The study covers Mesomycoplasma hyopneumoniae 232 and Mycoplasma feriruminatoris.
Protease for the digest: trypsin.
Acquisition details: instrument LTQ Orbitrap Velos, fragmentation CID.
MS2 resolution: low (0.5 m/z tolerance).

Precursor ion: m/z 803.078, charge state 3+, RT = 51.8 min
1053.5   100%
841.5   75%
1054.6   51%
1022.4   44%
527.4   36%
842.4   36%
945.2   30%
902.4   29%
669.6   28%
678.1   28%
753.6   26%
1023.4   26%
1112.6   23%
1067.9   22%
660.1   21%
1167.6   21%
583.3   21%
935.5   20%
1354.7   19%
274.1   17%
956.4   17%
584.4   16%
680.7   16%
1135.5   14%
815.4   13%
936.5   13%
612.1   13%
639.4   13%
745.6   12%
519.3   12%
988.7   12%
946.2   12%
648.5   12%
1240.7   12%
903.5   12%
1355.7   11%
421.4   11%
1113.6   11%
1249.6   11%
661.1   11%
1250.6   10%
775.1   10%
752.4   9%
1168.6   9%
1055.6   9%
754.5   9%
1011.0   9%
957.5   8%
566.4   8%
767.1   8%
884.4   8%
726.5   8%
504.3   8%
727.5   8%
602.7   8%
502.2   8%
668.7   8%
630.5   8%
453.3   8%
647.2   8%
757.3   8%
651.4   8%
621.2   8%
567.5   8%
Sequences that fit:
1) KTTTSPAQSPIQNPDPNQIDVR | 99%
Modifications: none
Formula: C101H167N31O37
Explained intensity: 61%
Bond coverage: 11 of 21
Order not fixed by the main ion series: K1-T4, P6-Q8, P10-I11, P16-N17, Q18-D20, V21-R22
Marked peaks:
m/z 1053.5: y(9)
m/z 841.5: y(7)
m/z 1054.6: y(9) 13C
m/z 527.4: y(9)++
m/z 842.4: y(7) 13C
m/z 945.2: y(17)++
m/z 902.4: b(9)
m/z 678.1: b(13)++
m/z 753.6: y(13)++
m/z 1112.6: b(11)
m/z 1167.6: y(10)
m/z 1354.7: b(13)
m/z 274.1: y(2)
m/z 956.4: y(8)
m/z 815.4: b(8)
m/z 639.4: y(11)-H2O++
m/z 519.3: b(5)
m/z 988.7: y(18)++
m/z 648.5: y(11)++
m/z 1240.7: b(12)
m/z 903.5: b(9) 13C
m/z 1355.7: b(13) 13C
m/z 421.4: y(7)++
m/z 1113.6: b(11) 13C
m/z 1168.6: y(10) 13C
m/z 957.5: y(8) 13C
m/z 884.4: b(9)-H2O
m/z 726.5: b(14)++
m/z 668.7: b(13)-H2O++
m/z 630.5: y(5)
m/z 621.2: b(12)++